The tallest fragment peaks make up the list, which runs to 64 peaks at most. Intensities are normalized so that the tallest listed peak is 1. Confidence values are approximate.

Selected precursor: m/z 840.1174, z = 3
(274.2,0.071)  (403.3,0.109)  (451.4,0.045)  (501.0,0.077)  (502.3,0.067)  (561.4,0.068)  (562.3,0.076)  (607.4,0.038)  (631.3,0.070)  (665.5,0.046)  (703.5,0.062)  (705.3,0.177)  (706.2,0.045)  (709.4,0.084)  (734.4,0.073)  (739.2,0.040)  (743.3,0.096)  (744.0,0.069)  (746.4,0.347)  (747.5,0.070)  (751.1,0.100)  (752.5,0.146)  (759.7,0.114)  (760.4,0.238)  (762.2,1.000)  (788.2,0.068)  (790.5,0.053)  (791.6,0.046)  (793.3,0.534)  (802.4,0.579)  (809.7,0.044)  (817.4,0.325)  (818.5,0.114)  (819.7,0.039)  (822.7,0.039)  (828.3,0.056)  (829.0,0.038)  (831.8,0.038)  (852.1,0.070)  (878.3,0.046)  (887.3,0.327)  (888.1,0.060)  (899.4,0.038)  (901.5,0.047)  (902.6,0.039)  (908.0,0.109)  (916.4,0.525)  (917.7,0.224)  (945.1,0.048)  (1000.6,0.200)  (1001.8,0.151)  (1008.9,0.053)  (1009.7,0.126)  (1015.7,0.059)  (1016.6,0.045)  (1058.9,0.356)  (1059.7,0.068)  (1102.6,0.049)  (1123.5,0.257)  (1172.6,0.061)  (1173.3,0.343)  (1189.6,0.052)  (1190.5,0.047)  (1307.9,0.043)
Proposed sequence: GAHQLVVPVVPTMSSVVADEVEVR (prob. 99%)
Mods: none; Elemental formula: C110H184N30O35S; Error: +1.7 ppm; Intensity explained: 63%
Peak assignments:
y2	274.2
y3	403.3
y4	502.3
y5	631.3
y6	746.4
y7	817.4
y8	916.4
y9	1015.7
y10	1102.6
y11	1189.6
y14^2	760.4
y15^2	809.7
y17^2	908.0
b7	705.3
b8	802.4
b9	901.5
b9^2	451.4
b10	1000.6
b13^2	665.5
b15^2	752.5
b18^2	887.3
b20^2	1008.9
b21^2	1058.9
b22^2	1123.5
y14-H2O^2	751.1
b15-H2O^2	743.3
b16-H2O^2 or b16-NH3^2	793.3
b7 iso1	706.2
y6 iso1	747.5
y7 iso1	818.5
b10 iso1	1001.8
y9 iso1	1016.6
y11 iso1	1190.5

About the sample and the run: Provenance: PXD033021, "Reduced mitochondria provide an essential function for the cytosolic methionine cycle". The sample originates from Paratrimastix pyriformis. Sample details: material: cells; tmt channels: differential centrifugation subcellular fractions (LOPIT). The protease used was trypsin. Recorded with CID fragmentation (instrument: Orbitrap Fusion). Fragment m/z values are accurate only to about 0.5.